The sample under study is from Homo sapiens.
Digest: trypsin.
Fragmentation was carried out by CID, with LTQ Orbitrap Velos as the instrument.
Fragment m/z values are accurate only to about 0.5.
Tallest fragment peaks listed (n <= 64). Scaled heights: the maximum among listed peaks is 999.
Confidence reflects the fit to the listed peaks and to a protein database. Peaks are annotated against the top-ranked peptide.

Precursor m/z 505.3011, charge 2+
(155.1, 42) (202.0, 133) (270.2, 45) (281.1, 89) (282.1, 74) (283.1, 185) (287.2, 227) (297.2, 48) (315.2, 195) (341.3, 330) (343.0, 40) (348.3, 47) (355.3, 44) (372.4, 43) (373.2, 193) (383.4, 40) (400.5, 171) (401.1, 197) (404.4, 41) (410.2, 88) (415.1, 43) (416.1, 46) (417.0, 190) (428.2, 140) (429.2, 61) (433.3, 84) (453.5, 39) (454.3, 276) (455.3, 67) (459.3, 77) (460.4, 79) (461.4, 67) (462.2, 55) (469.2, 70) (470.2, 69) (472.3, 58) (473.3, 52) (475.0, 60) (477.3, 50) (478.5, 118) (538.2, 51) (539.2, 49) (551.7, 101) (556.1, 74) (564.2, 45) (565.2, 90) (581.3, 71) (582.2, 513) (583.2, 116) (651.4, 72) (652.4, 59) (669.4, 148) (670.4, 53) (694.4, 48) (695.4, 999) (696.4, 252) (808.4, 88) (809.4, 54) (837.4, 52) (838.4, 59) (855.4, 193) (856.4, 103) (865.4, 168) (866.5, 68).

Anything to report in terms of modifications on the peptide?
Yes. Present: a heavy SILAC label on K9.

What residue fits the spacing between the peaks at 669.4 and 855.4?
For a gap of 186.0, the match is tryptophan (W), with residue mass 186.1.

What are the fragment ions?
155.1 y1 | 341.3 y2 | 454.3 y3 | 582.2 y4 | 695.4 y5 | 808.4 y6 | 865.4 y7 | 433.3 y7++ | 202.0 b3 | 315.2 b4 | 428.2 b5 | 669.4 b7 | 855.4 b8 | 565.2 y4-NH3 | 410.2 b5-H2O | 538.2 b6-H2O | 651.4 b7-H2O | 837.4 b8-H2O | 838.4 b8-NH3 | 287.2 a4 | 455.3 y3 M+1 | 583.2 y4 M+1 | 670.4 b7 M+1 | 696.4 y5 M+1 | 809.4 y6 M+1 | 856.4 b8 M+1 | 866.5 y7 M+1

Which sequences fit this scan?
SGGLLQLWK[+8.0142]
Certainty: secure

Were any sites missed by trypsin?
Count: 0.

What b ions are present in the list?
b3, b4, b5, b7 and b8.

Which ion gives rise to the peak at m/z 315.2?
Peak at m/z 315.2, assigned b4: the first 4 residues (SGGL), charge 1+.